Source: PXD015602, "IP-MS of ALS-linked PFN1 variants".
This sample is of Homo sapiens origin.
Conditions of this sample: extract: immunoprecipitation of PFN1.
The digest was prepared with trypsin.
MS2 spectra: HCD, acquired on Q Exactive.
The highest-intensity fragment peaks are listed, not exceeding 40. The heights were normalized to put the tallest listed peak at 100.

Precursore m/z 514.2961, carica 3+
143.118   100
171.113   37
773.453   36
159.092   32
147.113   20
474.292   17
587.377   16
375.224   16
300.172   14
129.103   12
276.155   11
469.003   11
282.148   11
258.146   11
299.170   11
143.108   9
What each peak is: [(129.103, "y1-H2O"), (143.118, "a2"), (147.113, "y1"), (159.092, "immonium W"), (171.113, "b2"), (258.146, "y2-H2O"), (276.155, "y2"), (282.148, "b3-H2O"), (299.170, "internal GLQ"), (300.172, "internal WL"), (375.224, "y3"), (474.292, "y4"), (587.377, "y5"), (773.453, "y6")]
Sequence: GLEGLQVAWLVVEK
Chance of being right: 0.99
Modifications: none | Calculated monoisotopic mass: 1539.8661 Da | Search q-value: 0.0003 | Protein's organism: Homo sapiens | Neutral mass: 1539.866 Da | Residues the ladder does not order: G1-L2, E3-A8